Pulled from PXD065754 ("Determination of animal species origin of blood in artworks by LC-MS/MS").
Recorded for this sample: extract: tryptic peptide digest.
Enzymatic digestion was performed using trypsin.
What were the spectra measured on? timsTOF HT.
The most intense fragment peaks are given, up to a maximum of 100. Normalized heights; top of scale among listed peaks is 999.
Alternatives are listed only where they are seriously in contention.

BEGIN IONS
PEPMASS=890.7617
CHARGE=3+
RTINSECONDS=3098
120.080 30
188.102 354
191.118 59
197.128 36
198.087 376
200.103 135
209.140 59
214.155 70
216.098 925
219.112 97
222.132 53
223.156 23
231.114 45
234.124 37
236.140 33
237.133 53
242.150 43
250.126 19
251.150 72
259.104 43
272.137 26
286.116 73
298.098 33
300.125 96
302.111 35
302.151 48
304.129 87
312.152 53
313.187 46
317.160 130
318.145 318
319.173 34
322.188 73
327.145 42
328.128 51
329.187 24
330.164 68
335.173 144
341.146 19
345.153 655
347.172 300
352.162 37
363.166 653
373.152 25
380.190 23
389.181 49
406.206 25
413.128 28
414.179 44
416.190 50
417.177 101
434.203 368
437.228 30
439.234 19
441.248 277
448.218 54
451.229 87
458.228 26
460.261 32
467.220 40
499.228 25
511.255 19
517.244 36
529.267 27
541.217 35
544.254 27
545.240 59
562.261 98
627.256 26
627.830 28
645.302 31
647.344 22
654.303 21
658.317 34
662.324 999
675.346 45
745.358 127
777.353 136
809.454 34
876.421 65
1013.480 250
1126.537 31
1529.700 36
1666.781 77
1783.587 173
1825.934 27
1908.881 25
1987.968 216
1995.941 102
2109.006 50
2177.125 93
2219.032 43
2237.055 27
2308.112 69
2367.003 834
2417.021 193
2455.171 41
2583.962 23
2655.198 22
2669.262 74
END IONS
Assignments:
322.188: y2
662.324: y5
777.353: y6
389.181: y6++
876.421: y7
1013.480: y8
627.830: y10++
1529.700: y12
1666.781: y13
1908.881: y15
1995.941: y16
2109.006: y17
2237.055: y18
2308.112: y19
2455.171: y20
216.098: b2
363.166: b3
434.203: b4
562.261: b5
675.346: b6
645.302: y5-NH3
198.087: b2-H2O
345.153: b3-H2O
416.190: b4-H2O
417.177: b4-NH3
544.254: b5-H2O
545.240: b5-NH3
658.317: b6-NH3
745.358: b7-NH3
188.102: a2
335.173: a3
406.206: a4
191.118: int. FA-CO
200.103: int. AQ
209.140: int. HV-CO
214.155: int. QL-CO
219.112: int. FA
223.156: int. LH-CO
237.133: int. HV
242.150: int. QL
251.150: int. LH
298.098: int. HC[+57.0215]
313.187: int. AQL
330.164: int. LSE
341.146: int. PEN
347.172: int. FAQ
352.162: int. HVD
380.190: int. ELH
448.218: int. TFAQ
517.244: int. C[+57.0215]DKL
541.217: int. HC[+57.0215]DK
120.080: immonium F
Candidate sequences:
- NTFAQLSELHC[+57.0215]DKLHVDPENFR - confident, 98%
Molecular formula: C116H176N34O37S; Theoretical neutral mass: 2669.2656 Da; Mass error: -0.9 ppm; Intensity explained: 66%; Bond coverage: 14 of 21